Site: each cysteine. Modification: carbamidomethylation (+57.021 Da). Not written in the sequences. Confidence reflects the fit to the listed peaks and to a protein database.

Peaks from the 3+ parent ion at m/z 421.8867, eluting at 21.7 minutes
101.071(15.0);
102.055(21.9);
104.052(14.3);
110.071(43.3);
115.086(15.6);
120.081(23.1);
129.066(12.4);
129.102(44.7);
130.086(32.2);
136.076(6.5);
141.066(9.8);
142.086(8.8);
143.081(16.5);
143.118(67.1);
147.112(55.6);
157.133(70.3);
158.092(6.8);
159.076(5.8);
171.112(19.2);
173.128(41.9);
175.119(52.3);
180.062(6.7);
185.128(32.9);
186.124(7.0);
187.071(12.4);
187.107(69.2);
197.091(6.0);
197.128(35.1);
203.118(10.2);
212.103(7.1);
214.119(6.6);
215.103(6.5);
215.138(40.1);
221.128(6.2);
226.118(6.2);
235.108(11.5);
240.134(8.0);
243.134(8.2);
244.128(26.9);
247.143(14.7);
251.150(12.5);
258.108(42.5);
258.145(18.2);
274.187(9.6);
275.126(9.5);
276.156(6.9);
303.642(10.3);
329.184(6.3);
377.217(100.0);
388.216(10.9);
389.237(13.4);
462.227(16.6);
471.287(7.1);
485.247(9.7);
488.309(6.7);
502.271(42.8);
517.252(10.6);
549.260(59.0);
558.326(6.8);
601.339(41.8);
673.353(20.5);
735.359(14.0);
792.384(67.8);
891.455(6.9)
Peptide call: IHHEMQVLEK (99%)
Modifications: none
Elemental formula: C55H90N16O16S
Mass error: -4.6 ppm
Intensity explained: 21%
Bond coverage: 6 of 9
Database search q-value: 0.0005
Taxon: Homo sapiens
Neutral mass: 1262.638 Da
Order taken from the database: I1-H2, H3-E4, M5-Q6
Annotated peaks: y1 = 147.112 | y1-H2O = 129.102 | immonium H = 110.071 | y1-NH3 = 130.086 | immonium E = 102.055 | y2-H2O = 258.145 | immonium Q = 101.071 | immonium M = 104.052 | y3 = 389.237 | b2 = 251.150 | b4 = 517.252 | y4-NH3 = 471.287 | y2 = 276.156 | y4 = 488.309

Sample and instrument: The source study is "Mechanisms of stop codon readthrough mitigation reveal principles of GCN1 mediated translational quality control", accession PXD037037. Species listed for the study: Caenorhabditis elegans and Homo sapiens. Digest: trypsin. MS instrument: Q Exactive HF | fragmentation: HCD.